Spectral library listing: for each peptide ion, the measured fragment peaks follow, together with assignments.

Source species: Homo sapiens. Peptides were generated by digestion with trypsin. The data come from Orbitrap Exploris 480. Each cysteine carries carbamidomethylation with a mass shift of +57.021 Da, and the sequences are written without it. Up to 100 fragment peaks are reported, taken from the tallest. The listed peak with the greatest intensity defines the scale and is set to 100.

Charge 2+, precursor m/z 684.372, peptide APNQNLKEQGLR
120.0806	8.1
129.1020	4.6
132.0766	3.8
133.0432	5.4
141.1023	28.7 "a2"
159.0781	3.8
169.0970	20.4 "b2"
175.1190	26.4 "y1"
212.1034	16.1 "internal PN"
226.4330	21.9
226.4652	33.7
243.1084	8.6 "internal NQ"
246.1268	4.0
246.8052	4.1
261.1047	3.4
265.1306	7.9 "b3-H2O"
266.1136	9.5 "b3-NH3"
283.1406	5.3 "b3"
300.1666	13.8
311.7759	3.4
340.1612	9.6 "internal PNQ"
345.2227	16.6 "y3"
394.1857	3.7
411.1984	11.3 "b4"
417.6819	4.1
454.2088	5.5
460.2144	3.7
473.2827	28.8 "y4"
473.7336	9.9
508.2156	7.8 "b5-NH3"
525.2397	8.4 "b5"
534.3015	7.8 "y9-H2O^2+"
534.7949	12.3 "y9-NH3^2+"
543.3085	11.4 "y9^2+"
567.2881	5.4 "internal PNQNL"
574.2543	4.2
583.3035	7.6
591.8165	10.8 "y10-NH3^2+"
592.3096	10.1
600.3299	38.1 "y10^2+"
602.3261	45.3 "y5"
605.8097	4.8
610.3243	4.9
621.2977	4.2 "b6-NH3"
631.8283	4.6
638.3256	12.3 "b6"
640.3417	31.7 "y11-NH3^2+"
640.9610	4.0
648.8546	100.0 "y11^2+"
675.3687	18.1 "prec-H2O^2+"
675.8611	48.7 "prec-NH3^2+"
716.3871	5.0
730.4236	42.7 "y6"
751.3533	5.0
766.4197	6.2 "b7"
843.5012	29.0 "y7"
896.8749	6.9
906.6559	4.5
940.5246	9.4 "y8-NH3"
957.5558	45.8 "y8"
1068.5811	13.8 "y9-NH3"
1085.5944	27.0 "y9"
1182.6213	11.7 "y10-NH3"
1199.6553	40.5 "y10"
How sure: 99%

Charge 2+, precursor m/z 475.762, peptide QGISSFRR
120.0808	2.9 "F immonium"
129.0658	2.0
129.1023	4.9
130.0865	1.6
136.0753	4.1
140.0818	1.0
141.0660	2.6
143.1181	2.8 "internal GI-CO"
147.1127	2.2
157.0609	1.4
157.1082	1.8 "y1-H2O"
158.0927	3.8 "a2"
168.0768	9.4 "b2-H2O"
169.0611	3.6 "b2-NH3"
171.1134	1.1 "internal GI"
173.1284	1.5 "internal IS-CO"
175.1189	30.8 "y1"
186.0874	15.3 "b2"
201.1232	1.3 "internal IS"
226.4278	3.2
226.4595	15.1
237.1251	1.0
254.1492	8.6
281.1610	2.6 "b3-H2O"
282.1444	6.9 "b3-NH3"
299.1721	5.9 "b3"
314.1944	2.1 "y2-NH3"
318.1665	2.4 "y5-NH3^2+"
326.6787	4.2 "y5^2+"
331.2219	1.1 "y2"
341.1846	1.6
351.1681	1.9
369.1760	3.6 "b4-NH3"
383.2201	4.0 "y6^2+"
388.7075	2.5 "b7^2+"
391.2105	1.0 "internal SFR"
411.7339	5.1 "y7^2+"
420.1889	1.5
427.7432	1.1
436.7400	5.3
437.7345	1.5
444.2400	1.3
445.7466	2.5
446.2428	3.4
449.2432	1.5
449.7312	1.2
451.7488	1.1
452.2477	2.2
457.7530	5.7
458.2444	30.2
460.7538	1.3
461.2617	6.2 "y3-NH3"
466.7570	51.7 "prec-H2O^2+"
467.2506	100.0 "prec-NH3^2+"
478.2317	1.8
496.2522	3.3
505.2888	1.1
530.2921	1.3
548.2930	12.3 "y4-NH3"
565.3184	2.6 "y4"
592.3179	2.9
609.3286	1.7
610.3316	1.9
617.3163	2.4
634.3403	2.7 "y5-H2O"
635.3263	26.6 "y5-NH3"
637.3260	1.0
648.3456	1.3
650.3900	2.5
652.3531	11.4 "y5"
666.3573	1.7
748.4137	6.5 "y6-NH3"
758.3937	2.9 "b7-H2O"
759.3878	3.9 "b7-NH3"
760.3818	1.2
762.4165	1.0
765.4366	3.1 "y6"
775.4257	1.4
776.4108	6.8 "b7"
777.3998	5.1
794.4182	7.7
805.4318	6.1 "y7-NH3"
822.4603	4.5 "y7"
How sure: 99%